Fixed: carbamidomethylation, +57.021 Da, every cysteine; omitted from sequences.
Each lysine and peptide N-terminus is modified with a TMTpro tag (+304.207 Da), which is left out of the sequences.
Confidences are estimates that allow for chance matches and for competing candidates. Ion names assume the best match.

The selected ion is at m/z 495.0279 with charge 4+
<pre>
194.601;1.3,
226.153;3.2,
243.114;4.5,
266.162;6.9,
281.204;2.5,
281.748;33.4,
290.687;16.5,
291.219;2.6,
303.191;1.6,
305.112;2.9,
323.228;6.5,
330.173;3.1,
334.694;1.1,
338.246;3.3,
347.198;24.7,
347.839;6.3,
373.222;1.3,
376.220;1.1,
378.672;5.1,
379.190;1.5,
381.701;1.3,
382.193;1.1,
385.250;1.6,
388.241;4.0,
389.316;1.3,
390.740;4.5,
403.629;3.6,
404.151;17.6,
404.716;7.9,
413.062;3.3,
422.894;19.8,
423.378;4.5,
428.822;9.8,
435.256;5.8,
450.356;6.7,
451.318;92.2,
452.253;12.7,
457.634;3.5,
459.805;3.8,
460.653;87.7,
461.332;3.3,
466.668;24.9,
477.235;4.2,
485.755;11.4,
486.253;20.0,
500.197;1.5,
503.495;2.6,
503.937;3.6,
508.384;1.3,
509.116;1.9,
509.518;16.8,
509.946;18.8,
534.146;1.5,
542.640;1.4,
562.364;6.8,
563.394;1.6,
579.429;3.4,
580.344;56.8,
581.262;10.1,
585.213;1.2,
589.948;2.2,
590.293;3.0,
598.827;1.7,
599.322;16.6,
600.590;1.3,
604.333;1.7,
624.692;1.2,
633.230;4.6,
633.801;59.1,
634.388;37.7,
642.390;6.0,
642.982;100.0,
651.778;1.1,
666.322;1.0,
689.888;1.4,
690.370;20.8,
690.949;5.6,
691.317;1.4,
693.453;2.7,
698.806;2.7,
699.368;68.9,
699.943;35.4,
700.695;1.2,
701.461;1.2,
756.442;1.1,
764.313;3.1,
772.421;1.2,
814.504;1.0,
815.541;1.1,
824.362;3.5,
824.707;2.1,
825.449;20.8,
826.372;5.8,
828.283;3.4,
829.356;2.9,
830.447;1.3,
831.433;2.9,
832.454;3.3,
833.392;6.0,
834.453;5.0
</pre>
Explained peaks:
| m/z | ion |
|---|---|
| 290.687 | y2++ |
| 390.740 | y4++ |
| 451.318 | y1 |
| 562.364 | y2-H2O |
| 580.344 | y2 |
| 590.293 | b9-H2O++ |
| 599.322 | b9++ |
| 633.801 | b10-H2O++ |
| 690.370 | b11-H2O++ |
| 693.453 | y3 |
| 699.368 | b11++ |
Best hit: DGNAHTPSLSLEK [strong]
Monoisotopic mass: 1976.0824 Da
Precursor mass error: +0.0 ppm
Bond coverage: 4 of 12
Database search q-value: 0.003
From protein: Iron(III) dicitrate transport system, periplasmic iron-binding protein FecB (KY5_3421, A0A291Q9R6)
Position in protein: 247-259
Measured neutral mass: 1976.082 Da
Residues whose order the peaks leave open: D1-L9

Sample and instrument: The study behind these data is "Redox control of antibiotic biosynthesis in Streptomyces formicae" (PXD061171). Sample from Streptomyces formicae. The sample: material: whole-cell biomass; medium: SFM agar; time: 5 days growth. Digestion protease: trypsin. Which instrument and fragmentation? Orbitrap Eclipse and CID.